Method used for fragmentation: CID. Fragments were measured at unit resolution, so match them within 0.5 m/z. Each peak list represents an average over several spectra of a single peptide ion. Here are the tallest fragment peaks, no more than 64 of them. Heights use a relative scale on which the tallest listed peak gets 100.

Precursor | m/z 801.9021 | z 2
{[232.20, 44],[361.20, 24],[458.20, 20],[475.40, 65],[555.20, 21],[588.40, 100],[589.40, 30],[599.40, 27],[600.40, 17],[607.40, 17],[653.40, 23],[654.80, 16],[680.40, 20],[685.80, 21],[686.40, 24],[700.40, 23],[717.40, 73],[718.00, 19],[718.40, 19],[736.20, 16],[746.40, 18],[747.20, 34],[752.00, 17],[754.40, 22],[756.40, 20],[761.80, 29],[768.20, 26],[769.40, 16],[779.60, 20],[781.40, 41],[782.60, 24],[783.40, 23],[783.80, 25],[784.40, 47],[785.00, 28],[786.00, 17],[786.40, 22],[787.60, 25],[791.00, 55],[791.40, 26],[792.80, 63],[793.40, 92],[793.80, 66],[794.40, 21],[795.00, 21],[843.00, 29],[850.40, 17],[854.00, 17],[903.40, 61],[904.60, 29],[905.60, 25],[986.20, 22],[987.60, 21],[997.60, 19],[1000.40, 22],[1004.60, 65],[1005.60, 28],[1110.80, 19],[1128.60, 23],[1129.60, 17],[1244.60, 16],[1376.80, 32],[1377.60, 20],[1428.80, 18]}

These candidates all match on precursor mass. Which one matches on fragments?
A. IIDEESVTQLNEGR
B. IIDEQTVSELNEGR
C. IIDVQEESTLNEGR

B, sequence IIDEQTVSELNEGR. b and y ion matches: 9 for A, 12 for B and 8 for C.

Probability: 99%
Annotated peaks: y5 588.40 | y6 717.40 | prec-NH3 2+ 793.80 | y9 1004.60 | y4 475.40 | prec-H2O 2+ 792.80 | y8 903.40 | y2 232.20 | b7-H2O 781.40 | y12 1376.80 | y5 isotope 589.40 | y8 isotope 904.60 | y9 isotope 1005.60 | b5 599.40 | y3 361.20 | b7-H2O isotope 782.60 | b6 700.40 | b10 1128.60 | y9-NH3 or a9 987.60 | b9-H2O 997.60 | b13 1428.80 | b10 isotope 1129.60